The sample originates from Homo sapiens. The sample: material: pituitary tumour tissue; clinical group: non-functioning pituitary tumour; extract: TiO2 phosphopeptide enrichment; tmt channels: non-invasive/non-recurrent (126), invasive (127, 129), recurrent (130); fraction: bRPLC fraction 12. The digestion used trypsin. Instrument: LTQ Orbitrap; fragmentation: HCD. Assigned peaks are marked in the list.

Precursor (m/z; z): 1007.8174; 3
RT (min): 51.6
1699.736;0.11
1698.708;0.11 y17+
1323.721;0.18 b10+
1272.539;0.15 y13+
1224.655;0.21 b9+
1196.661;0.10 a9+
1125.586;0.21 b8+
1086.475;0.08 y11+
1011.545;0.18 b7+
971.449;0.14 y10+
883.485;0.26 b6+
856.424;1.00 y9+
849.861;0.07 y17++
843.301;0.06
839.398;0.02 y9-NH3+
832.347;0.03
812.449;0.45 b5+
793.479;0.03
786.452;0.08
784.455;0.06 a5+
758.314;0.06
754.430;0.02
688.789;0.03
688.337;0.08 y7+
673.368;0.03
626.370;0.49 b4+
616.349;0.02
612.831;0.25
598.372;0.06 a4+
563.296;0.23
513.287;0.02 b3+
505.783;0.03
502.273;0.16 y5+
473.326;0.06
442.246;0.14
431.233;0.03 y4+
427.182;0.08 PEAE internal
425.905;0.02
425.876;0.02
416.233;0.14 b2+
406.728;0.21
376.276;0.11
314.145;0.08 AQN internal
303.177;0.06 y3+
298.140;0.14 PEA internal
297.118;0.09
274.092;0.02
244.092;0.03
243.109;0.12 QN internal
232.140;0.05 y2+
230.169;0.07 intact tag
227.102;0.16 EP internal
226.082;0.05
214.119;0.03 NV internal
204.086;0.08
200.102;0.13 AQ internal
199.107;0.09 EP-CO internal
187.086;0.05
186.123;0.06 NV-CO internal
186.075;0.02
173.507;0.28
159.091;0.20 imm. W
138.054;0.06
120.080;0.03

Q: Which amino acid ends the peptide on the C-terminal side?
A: Arginine, i.e. R.

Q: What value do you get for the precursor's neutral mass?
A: 3020.430 Da, i.e. (m/z − 1.00728) × 3.

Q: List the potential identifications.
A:
1. (tmt)-GEPLWAQNVVPEAEGEDDPAGEAQAGR | high